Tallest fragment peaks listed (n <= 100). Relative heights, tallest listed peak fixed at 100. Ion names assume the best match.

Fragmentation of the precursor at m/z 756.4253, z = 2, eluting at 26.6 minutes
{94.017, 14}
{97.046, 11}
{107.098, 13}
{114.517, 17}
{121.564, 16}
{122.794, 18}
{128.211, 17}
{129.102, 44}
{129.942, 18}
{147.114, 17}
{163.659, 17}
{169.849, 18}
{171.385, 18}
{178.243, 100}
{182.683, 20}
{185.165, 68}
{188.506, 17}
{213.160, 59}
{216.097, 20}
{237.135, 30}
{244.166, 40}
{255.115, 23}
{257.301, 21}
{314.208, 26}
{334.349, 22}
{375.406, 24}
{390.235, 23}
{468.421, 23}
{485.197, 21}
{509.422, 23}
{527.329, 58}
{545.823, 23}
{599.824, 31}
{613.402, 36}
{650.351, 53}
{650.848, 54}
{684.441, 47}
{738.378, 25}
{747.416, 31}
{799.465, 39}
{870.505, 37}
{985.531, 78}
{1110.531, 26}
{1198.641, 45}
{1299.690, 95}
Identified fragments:
147.11,y1
244.17,y2
613.40,y5
684.44,y6
799.47,y7
870.51,y8
985.53,y9
1198.64,y12
599.82,y12²⁺
1299.69,y13
650.35,y13²⁺
213.16,b2
314.21,b3
129.10,y1-H2O
185.17,a2
747.42,p-H2O²⁺
216.10,internal TGG
650.85,y13²⁺+i
Assignment: VLTGGVDAN[Deamidated]ALQKPK
Certainty: 99%
Lower-ranked matches: -
PTMs: deamidation on N9
Chemical formula: C66H114N18O22
Calculated monoisotopic mass: 1510.8355 Da
Error: +0.4 ppm
Bond coverage: 9 of 14
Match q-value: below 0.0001
Protein: Transcription termination factor Rho (rho, A0A2D3LNI0)
Precursor neutral mass: 1510.836 Da
Order not shown by the fragments: V1-L2, G4-V6, L11-K13

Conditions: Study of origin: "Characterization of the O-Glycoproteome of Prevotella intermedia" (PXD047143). The sample was prepared from Prevotella intermedia ATCC 25611 = DSM 20706. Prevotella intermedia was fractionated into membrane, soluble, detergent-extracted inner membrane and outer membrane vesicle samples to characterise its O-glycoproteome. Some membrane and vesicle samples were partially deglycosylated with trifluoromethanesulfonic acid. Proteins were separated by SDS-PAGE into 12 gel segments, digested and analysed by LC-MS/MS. Recorded for this sample: strain: ATCC 25611. Proteolysis was carried out with trypsin. Spectra were acquired by HCD fragmentation; the instrument was Orbitrap Fusion Lumos.